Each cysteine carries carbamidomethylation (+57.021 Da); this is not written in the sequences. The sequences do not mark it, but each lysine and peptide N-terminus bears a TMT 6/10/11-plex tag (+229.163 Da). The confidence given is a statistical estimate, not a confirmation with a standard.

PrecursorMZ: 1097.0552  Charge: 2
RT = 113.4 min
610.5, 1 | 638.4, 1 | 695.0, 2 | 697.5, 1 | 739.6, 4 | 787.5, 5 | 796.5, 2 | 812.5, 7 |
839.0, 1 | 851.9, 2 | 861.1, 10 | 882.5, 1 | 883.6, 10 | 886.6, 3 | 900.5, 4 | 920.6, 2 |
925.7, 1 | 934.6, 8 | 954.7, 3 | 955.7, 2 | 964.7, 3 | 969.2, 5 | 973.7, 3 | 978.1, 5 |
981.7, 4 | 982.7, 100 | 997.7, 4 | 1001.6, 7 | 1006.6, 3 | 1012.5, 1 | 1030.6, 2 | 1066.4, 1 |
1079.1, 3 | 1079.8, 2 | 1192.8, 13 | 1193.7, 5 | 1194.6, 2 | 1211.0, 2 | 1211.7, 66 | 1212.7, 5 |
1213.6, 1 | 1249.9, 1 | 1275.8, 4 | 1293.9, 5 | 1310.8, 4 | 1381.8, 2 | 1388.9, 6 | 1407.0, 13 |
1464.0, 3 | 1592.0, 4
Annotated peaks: 787.5 y7; 900.5 y8; 1001.6 y9; 1211.7 y11; 1310.8 y12; 697.5 b4; 812.5 b5; 883.6 b6; 982.7 b7; 1079.8 b8; 1192.8 b9; 1293.9 b10; 1407.0 b11; 1464.0 b12; 1592.0 b13; 861.1 b14 2+; 934.6 b15 2+; 978.1 b16 2+; 964.7 b7-H2O; 1275.8 b10-H2O; 1388.9 b11-H2O; 954.7 a7; 1212.7 y11 iso1
Leading candidate: THTQDAVPLTLGQEFSGY
Confidence: 99%
Other candidates: none found
Elemental formula: C95[13C]4H150N23[15N]O32
Monoisotopic mass: 2192.0953 Da
Error: +0.3 ppm
Intensity explained: 82%
From protein: Fumarate hydratase, mitochondrial (Fh, P97807)
Position in protein: 231-248
Species: Mus musculus
Precursor neutral mass: 2192.096 Da
Termini: one end was not made by the enzyme
Residues the ladder does not order: T1-Q4, G17-Y18

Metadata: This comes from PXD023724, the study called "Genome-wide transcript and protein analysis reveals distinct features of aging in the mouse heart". The sample is from Mus musculus. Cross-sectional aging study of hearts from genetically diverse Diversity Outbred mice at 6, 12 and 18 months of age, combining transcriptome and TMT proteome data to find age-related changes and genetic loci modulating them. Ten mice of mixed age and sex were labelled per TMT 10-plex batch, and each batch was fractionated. Peptides were generated by digestion with trypsin. Setup: Orbitrap Fusion, CID. MS2 resolution: low (0.5 m/z tolerance).